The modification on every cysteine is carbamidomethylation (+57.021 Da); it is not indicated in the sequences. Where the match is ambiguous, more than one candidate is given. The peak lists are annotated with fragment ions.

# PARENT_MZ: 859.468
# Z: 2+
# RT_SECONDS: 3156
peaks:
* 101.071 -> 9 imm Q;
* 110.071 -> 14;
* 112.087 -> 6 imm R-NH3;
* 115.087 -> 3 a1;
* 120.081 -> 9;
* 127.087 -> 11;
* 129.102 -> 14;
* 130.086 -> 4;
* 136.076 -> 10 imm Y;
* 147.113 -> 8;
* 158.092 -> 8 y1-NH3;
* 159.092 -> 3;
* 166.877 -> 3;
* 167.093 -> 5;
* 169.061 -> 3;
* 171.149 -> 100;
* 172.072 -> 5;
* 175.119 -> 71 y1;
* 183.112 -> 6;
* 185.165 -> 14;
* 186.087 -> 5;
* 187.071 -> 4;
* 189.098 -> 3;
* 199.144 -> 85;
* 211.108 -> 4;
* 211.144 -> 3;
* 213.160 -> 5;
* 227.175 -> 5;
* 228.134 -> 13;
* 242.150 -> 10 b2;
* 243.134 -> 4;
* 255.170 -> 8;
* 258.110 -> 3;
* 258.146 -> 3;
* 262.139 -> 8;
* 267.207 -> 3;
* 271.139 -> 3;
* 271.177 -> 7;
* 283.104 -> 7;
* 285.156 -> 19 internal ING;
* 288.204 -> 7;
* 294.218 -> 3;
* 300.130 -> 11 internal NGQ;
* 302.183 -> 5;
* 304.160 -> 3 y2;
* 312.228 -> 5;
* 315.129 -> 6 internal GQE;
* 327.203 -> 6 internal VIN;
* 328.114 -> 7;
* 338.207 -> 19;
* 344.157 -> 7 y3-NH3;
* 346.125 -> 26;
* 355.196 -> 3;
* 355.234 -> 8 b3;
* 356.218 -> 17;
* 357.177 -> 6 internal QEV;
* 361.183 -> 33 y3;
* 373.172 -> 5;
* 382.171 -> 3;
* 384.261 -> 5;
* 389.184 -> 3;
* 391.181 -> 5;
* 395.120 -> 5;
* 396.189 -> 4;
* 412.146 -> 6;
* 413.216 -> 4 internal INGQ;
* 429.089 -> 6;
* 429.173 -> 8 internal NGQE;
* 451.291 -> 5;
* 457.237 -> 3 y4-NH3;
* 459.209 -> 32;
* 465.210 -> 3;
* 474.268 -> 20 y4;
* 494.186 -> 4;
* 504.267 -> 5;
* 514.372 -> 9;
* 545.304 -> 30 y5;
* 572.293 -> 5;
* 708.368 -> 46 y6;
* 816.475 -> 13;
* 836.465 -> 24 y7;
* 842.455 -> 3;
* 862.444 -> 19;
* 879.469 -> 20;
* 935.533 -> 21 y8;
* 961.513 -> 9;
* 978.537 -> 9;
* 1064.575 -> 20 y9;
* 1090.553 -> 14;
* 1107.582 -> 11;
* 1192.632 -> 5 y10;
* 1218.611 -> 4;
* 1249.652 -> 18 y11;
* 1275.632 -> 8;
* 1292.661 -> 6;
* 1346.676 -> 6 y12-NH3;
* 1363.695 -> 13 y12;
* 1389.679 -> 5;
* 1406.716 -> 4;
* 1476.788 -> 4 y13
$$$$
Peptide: (+43.01)-VVINGQEVKYALGER
Estimated confidence: 99%
Mods: carbamylation on the N-terminus
Formula: C75H124N22O24
Share of listed intensity explained: 39%
Protein's organism: Homo sapiens

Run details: Organism: Homo sapiens. Sample details: clinical group: histologically normal; time: adult; material: monocytes; extract: SDS-PAGE gel protein fractionation; method: gel fractionation, LTQ Orbitrap Velos; fraction: 02. Proteins were cut into peptides with trypsin. Ion dissociation was performed by HCD.